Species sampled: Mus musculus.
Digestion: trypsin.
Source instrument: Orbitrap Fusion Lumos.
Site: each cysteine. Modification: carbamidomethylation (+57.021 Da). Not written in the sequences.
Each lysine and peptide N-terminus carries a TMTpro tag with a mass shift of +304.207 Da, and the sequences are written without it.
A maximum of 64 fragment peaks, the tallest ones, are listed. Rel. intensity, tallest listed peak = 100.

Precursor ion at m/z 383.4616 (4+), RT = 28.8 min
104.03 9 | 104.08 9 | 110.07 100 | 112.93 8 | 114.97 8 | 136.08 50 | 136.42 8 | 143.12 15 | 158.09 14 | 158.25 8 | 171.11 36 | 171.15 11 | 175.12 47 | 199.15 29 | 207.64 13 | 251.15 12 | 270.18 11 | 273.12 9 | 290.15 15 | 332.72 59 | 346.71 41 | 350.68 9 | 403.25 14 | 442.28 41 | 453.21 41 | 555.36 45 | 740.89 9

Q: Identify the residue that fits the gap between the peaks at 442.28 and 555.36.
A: A residue mass of 113.08, that of leucine or isoleucine (L/I), matches the observed gap of 113.08.

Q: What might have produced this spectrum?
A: HLHLCIYDR
Match confidence: 99%

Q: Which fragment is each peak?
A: 110.07 = immonium H, 136.08 = immonium Y, 158.09 = y1-NH3, 175.12 = y1, 251.15 = int LH, 273.12 = y2-NH3, 290.15 = y2, 346.71 = b3^2, 403.25 = b4^2, 442.28 = b1, 453.21 = y3, 555.36 = b2

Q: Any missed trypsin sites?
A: No missed sites.

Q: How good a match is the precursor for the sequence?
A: Theory gives m/z 383.4597; the error is then +4.9 ppm.

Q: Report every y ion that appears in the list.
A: y1, y2 and y3.

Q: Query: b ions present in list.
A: b1, b2, b3 and b4.